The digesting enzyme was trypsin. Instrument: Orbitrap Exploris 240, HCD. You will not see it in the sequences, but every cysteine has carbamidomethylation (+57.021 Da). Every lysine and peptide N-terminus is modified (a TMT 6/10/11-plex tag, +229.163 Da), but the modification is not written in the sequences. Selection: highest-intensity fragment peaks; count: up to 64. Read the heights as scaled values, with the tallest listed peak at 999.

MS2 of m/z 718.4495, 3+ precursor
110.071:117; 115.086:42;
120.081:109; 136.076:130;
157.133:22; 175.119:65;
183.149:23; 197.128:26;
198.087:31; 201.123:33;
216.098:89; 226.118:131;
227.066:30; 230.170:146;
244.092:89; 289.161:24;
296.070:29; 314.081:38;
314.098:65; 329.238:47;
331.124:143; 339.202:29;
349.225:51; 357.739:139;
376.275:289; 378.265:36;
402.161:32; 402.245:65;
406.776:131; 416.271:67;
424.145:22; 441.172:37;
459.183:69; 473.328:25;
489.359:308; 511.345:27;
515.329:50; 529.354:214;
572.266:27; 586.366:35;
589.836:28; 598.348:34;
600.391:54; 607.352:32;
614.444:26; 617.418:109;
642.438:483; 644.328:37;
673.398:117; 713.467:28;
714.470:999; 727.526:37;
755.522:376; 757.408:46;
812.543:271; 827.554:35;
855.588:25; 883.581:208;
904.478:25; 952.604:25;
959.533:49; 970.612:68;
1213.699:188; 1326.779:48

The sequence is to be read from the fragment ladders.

For the precursor at m/z 718.4495 in charge state 3+, the neutral mass is 2152.327 Da.

y ladder, starting at 19.018 for water plus a proton, read from the C-terminus:
y1 376.275: +357.257 = K(+229.16)
y2 489.359: +113.084 = L/I
y3 617.418: +128.059 = Q
y4 714.470: +97.052 = P
y5 827.554: +113.084 = L/I
Mass difference, last y ion to MH+: 1325.78 = a gap, not read here

From the N-terminus, the b series, with one proton (1.007) as its origin:
b1 329.238: +328.231 = V with the terminal +229.16
b2 416.271: +87.033 = S
b3 529.354: +113.083 = L/I
b4 642.438: +113.084 = L/I
b5 755.522: +113.084 = L/I
b6 812.543: +57.021 = G
b7 883.581: +71.038 = A
b8 970.612: +87.031 = S
b10 1213.699: +243.087 = maybe D + Q, or E + N, or G + W; order not shown
b11 1326.779: +113.080 = L/I

That gives VSLLLGAS<gap 243.087>LLPQLK; these steps do not settle the rest. I and L are not distinguished.

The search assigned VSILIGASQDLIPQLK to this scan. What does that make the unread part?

Gap 243.087 -> QD (243.086)
Peptide mass: 2152.324 Da (calculated).

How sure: 99%
Annotation: internal SQ-18 = 198.087, internal SI = 201.123, internal SQ = 216.098, internal PQ = 226.118, tag ion = 230.170, internal QD = 244.092, b1 = 329.238, internal SQD = 331.124, internal IPQ = 339.202, y4-17^2+ = 349.225, y4^2+ = 357.739, y1 = 376.275, internal ASQD = 402.161, b2 = 416.271, y2 = 489.359, b3-18 = 511.345, b3 = 529.354, y3-17 = 600.391, a4 = 614.444, y3 = 617.418, b4 = 642.438, y4 = 714.470, a5 = 727.526, b5 = 755.522, b6 = 812.543, y5 = 827.554, a7 = 855.588, b7 = 883.581, b8-18 = 952.604, b8 = 970.612, b10 = 1213.699, b11 = 1326.779